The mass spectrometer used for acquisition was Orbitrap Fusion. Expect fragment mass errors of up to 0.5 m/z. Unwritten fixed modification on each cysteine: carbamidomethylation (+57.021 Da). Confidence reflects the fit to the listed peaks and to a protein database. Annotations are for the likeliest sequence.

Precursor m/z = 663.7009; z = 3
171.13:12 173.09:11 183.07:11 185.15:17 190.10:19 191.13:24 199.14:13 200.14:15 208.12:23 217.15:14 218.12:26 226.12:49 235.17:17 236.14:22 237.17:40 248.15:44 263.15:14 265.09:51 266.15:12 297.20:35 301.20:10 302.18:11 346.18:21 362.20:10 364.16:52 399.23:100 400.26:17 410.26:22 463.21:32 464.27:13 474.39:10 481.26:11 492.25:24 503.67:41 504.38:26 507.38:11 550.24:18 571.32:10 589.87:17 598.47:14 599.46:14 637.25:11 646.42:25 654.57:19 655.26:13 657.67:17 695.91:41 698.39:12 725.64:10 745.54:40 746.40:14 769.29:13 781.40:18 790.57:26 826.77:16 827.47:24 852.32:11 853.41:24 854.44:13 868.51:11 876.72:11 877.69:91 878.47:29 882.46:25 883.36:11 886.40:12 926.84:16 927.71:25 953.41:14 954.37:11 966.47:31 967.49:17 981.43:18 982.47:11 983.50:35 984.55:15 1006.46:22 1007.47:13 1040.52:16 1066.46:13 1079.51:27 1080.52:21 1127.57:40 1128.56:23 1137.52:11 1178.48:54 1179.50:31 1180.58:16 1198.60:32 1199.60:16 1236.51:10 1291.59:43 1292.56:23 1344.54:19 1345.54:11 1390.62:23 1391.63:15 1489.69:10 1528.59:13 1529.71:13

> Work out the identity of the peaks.
877.69 y16++, 1178.48 y11, 226.12 y2, 1291.59 y12, 503.67 y9++, 695.91 y13++, 745.54 y14++, 297.20 y3, 983.50 b9, 1179.50 y11 M+1, 790.57 b14++, 218.12 b2-H2O, 646.42 y12++, 882.46 b16++, 492.25 b9++, 208.12 a2 or y2-H2O, 1292.56 y12 M+1, 1390.62 y13, 410.26 y4, 236.14 b2, 1006.46 y9, 781.40 b14-H2O++, 657.67 parent-H2O+++, 589.87 y11++, 926.84 y17++, 1040.52 b10, 1391.63 y13 M+1, 984.55 b9 M+1, 1007.47 y9 M+1, 698.39 b6, 868.51 b8, 1489.69 y14, 571.32 a5

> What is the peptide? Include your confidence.
K[+8.0142]VTYVVIGDGR[+10.0083]DEEIAAK[+8.0142] (0.99)

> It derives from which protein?
Protein phosphatase EYA3 (EYA3, Q99504), residues 529 to 546.

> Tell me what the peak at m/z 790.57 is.
m/z 790.57 is due to b14++, that is, the first 14 residues (KVTYVVIGDGRDEE), charge 2+.

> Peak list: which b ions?
b2, b6, b8, b9, b10, b14 and b16.

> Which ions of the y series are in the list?
y2, y3, y4, y9, y11, y12, y13, y14, y16 and y17.